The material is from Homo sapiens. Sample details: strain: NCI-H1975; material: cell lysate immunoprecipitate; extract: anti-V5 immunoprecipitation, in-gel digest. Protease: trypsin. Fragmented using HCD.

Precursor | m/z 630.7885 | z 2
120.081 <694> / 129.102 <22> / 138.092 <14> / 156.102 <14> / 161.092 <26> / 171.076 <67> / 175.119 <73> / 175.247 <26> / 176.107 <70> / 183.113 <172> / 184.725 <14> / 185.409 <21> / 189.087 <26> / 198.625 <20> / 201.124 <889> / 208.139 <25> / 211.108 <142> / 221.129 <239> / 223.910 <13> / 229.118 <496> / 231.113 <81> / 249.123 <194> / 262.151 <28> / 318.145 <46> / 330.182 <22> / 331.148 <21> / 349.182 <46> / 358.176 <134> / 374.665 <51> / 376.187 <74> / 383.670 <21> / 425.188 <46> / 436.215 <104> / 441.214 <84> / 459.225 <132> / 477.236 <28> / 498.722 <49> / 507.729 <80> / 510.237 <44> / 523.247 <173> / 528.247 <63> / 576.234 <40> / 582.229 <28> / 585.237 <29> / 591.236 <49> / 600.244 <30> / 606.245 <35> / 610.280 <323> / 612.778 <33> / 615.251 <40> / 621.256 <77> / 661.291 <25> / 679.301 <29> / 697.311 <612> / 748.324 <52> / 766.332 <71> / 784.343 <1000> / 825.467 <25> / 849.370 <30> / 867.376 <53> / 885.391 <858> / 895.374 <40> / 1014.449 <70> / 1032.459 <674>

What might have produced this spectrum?
1) EVFTSSSSSSSR (99%)

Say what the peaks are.
y(1)+ 175.12; y(2)+ 262.15; y(3)+ 349.18; y(4)+ 436.22; y(5)+ 523.25; y(6)+ 610.28; y(7)+ 697.31; y(8)+ 784.34; y(9)+ 885.39; y(10)+ 1032.46; b(2)+ 229.12; b(3)+ 376.19; b(4)+ 477.24; y(7)-H2O+ 679.30; y(8)-H2O+ 766.33; y(8)-H2O++ 383.67; y(9)-H2O+ 867.38; y(10)-H2O+ 1014.45; y(10)-H2O++ 507.73; b(2)-H2O+ 211.11; b(3)-H2O+ 358.18; b(4)-H2O+ 459.23; a(2)+ 201.12; internal TS-CO 161.09; internal TS-H2O 171.08; internal TS 189.09; internal FT-CO 221.13; internal FT-H2O 231.11; internal FT 249.12; Imm-F 120.08